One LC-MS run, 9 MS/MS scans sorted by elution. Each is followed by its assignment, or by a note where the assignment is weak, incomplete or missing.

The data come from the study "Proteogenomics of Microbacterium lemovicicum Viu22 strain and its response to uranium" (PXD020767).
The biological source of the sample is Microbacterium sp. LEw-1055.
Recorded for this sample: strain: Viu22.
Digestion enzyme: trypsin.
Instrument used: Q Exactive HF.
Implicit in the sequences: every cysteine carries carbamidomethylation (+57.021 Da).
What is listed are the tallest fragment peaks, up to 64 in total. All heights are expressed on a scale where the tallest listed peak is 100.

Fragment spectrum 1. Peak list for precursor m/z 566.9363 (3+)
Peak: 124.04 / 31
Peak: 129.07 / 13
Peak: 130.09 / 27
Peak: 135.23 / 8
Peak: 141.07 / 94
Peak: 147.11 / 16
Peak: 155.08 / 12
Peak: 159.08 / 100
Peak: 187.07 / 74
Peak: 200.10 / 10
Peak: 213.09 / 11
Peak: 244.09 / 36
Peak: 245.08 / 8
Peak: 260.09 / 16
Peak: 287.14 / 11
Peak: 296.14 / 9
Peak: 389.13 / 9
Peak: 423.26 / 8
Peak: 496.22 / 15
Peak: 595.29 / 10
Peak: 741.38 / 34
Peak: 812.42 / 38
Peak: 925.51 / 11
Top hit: GEGAASGDELASAHEAVK
How sure: 90%
Mass error: +0.8 ppm
Precursor neutral mass: 1697.787 Da
Peak annotations: 147.11 -> y(1), 741.38 -> y(7), 812.42 -> y(8), 925.51 -> y(9), 187.07 -> b(2), 244.09 -> b(3), 130.09 -> y(1)-NH3, 159.08 -> a(2), 129.07 -> internal GA, 200.10 -> internal GAA, 245.08 -> internal DE, 260.09 -> internal SGD, 287.14 -> internal GAAS, 296.14 -> internal SAH, 389.13 -> internal SGDE

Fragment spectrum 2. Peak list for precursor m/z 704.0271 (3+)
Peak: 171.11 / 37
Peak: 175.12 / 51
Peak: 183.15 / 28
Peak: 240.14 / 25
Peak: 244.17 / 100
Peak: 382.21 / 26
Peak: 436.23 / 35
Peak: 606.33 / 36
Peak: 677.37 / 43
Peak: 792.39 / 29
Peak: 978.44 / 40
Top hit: INAHGPLATGLSGEDAGLFGGR
How sure: 60%
Precursor neutral mass: 2109.059 Da
Peak annotations: 175.12 -> y(1), 606.33 -> y(6), 677.37 -> y(7), 792.39 -> y(8), 436.23 -> b(4), 171.11 -> internal GL

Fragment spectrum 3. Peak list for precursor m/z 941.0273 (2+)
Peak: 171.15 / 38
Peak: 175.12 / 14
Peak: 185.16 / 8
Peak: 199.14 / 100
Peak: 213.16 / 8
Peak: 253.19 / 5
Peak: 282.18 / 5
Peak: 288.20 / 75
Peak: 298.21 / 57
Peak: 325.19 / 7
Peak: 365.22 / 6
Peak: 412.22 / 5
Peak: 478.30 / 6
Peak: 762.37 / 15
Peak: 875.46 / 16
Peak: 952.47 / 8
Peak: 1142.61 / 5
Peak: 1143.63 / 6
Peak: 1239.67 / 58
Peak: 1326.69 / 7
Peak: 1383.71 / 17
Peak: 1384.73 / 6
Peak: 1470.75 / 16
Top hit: VVVISGSPPGIIGSTNDIR
How sure: 99%
Mass error: +1.8 ppm
Precursor neutral mass: 1880.040 Da
Peak annotations: 175.12 -> y(1), 288.20 -> y(2), 762.37 -> y(7), 875.46 -> y(8), 1142.61 -> y(11), 1239.67 -> y(12), 1326.69 -> y(13), 1383.71 -> y(14), 1470.75 -> y(15), 199.14 -> b(2), 298.21 -> b(3), 171.15 -> a(2), 185.16 -> internal VI-CO, 213.16 -> internal VI, 365.22 -> internal PPGI, 478.30 -> internal PPGII

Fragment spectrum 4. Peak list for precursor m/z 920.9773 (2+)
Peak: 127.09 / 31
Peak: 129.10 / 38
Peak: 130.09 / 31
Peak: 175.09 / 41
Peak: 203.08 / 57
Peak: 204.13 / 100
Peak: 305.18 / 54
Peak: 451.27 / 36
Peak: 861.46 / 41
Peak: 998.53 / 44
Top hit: AMLDEGLLHGDALTVTGK
How sure: 90%
Mass error: -0.0 ppm
Precursor neutral mass: 1839.940 Da
Peak annotations: 204.13 -> y(2), 305.18 -> y(3), 861.46 -> y(9), 998.53 -> y(10), 203.08 -> b(2), 129.10 -> y(1)-H2O, 130.09 -> y(1)-NH3, 175.09 -> a(2)

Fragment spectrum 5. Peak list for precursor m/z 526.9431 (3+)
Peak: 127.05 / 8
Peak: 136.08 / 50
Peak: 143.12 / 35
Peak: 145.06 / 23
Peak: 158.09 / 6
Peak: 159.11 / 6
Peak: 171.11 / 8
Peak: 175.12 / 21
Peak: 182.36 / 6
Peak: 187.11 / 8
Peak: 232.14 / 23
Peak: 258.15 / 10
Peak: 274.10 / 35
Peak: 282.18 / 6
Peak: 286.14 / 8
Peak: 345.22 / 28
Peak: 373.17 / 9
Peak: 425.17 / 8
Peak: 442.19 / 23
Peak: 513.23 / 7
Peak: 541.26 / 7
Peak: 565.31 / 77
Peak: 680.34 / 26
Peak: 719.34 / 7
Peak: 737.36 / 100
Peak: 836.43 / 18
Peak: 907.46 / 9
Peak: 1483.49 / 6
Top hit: SGEVLSVAVGDGYLGR
How sure: 99%
Mass error: +1.6 ppm
Precursor neutral mass: 1577.807 Da
Peak annotations: 175.12 -> y(1), 232.14 -> y(2), 345.22 -> y(3), 565.31 -> y(5), 680.34 -> y(6), 737.36 -> y(7), 836.43 -> y(8), 907.46 -> y(9), 145.06 -> b(2), 274.10 -> b(3), 373.17 -> b(4), 158.09 -> y(1)-NH3, 719.34 -> y(7)-H2O, 127.05 -> b(2)-H2O, 143.12 -> internal VA-CO, 159.11 -> internal SV-CO, 171.11 -> internal VA, 187.11 -> internal SV, 258.15 -> internal SVA, 286.14 -> internal GEV, 136.08 -> imm(Y)

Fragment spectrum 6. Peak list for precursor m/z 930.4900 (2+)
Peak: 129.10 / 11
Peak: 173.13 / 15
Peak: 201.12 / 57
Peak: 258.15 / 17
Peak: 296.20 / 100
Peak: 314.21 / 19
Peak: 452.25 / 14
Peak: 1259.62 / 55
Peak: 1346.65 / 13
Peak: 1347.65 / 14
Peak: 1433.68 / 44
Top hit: LSILSSPPELREFDEK
How sure: 90%
Mass error: -1.2 ppm
Precursor neutral mass: 1858.965 Da
Peak annotations: 1259.62 -> y(10), 1346.65 -> y(11), 1433.68 -> y(12), 201.12 -> b(2), 314.21 -> b(3), 129.10 -> y(1)-H2O, 258.15 -> y(2)-H2O, 296.20 -> b(3)-H2O, 173.13 -> a(2)

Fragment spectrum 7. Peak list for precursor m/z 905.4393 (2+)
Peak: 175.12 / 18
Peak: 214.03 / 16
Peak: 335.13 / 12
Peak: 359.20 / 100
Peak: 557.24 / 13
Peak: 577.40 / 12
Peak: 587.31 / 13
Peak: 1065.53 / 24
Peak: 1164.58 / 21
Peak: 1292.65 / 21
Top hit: EGPSFGAVFTTELDPSR
How sure: 90%
Mass error: +3.3 ppm
Precursor neutral mass: 1808.864 Da
Peak annotations: 175.12 -> y(1), 359.20 -> y(3), 587.31 -> y(5), 1065.53 -> y(9), 1164.58 -> y(10), 1292.65 -> y(12), 557.24 -> b(6)-H2O

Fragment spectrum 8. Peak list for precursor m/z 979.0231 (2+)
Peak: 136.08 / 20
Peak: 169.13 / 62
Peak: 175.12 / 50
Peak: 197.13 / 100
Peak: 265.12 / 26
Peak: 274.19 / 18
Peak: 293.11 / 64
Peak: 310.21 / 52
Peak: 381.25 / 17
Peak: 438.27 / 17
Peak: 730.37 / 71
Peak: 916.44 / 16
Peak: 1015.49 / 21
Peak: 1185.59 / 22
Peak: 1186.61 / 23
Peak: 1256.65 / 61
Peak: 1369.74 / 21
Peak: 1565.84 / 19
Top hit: YEVPVLAGIVADTPEEVR
How sure: 90%
Mass error: +5.7 ppm
Precursor neutral mass: 1956.032 Da
Peak annotations: 175.12 -> y(1), 274.19 -> y(2), 730.37 -> y(6), 916.44 -> y(8), 1015.49 -> y(9), 1185.59 -> y(11), 1256.65 -> y(12), 1369.74 -> y(13), 1565.84 -> y(15), 293.11 -> b(2), 265.12 -> a(2), 169.13 -> internal VP-CO, 197.13 -> internal VP, 310.21 -> internal PVL, 381.25 -> internal PVLA, 438.27 -> internal PVLAG, 136.08 -> imm(Y)

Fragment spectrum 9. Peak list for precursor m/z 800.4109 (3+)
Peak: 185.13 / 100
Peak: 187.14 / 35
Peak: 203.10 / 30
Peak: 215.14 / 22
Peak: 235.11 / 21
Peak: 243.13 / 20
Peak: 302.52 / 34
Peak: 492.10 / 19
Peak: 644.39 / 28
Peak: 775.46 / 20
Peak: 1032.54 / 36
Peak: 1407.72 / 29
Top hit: LATESFTLEDFLEQMQQLKK
How sure: 60%
Precursor neutral mass: 2398.211 Da
Peak annotations: 775.46 -> y(6), 1032.54 -> y(8), 1407.72 -> y(11), 185.13 -> b(2), 187.14 -> internal TL-CO, 215.14 -> internal TL, 235.11 -> internal SF, 243.13 -> internal LE